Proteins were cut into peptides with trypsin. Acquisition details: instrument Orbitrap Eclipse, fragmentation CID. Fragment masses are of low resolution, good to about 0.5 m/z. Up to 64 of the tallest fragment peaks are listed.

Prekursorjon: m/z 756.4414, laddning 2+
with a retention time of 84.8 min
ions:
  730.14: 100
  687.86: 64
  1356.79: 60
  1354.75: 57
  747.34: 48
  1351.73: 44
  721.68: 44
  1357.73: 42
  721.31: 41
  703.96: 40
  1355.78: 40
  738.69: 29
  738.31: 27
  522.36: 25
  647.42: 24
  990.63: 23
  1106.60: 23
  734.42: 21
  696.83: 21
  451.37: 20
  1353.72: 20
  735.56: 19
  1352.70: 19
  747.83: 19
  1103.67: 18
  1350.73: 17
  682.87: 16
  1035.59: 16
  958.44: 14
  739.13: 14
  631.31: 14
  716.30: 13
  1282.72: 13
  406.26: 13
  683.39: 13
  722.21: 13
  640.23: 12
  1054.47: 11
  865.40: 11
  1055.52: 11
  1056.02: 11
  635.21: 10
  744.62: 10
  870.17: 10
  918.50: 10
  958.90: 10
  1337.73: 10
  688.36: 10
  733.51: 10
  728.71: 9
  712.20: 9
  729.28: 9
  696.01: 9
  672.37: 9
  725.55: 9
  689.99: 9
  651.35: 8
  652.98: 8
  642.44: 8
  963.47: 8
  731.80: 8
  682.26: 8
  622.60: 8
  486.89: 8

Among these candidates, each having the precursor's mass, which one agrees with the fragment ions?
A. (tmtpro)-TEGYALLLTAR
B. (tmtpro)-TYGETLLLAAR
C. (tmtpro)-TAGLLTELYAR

C fits best. Matching b and y ions: 3 for A, 3 for B and 10 for C.

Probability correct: 99%
Assigned peaks:
747.34  precursor-H2O++
522.36  y4
647.42  b4
990.63  b7
1106.60  y10
734.42  y6-H2O
1103.67  b8
1035.59  y9
406.26  b1
865.40  y7
1337.73  b10
651.35  y5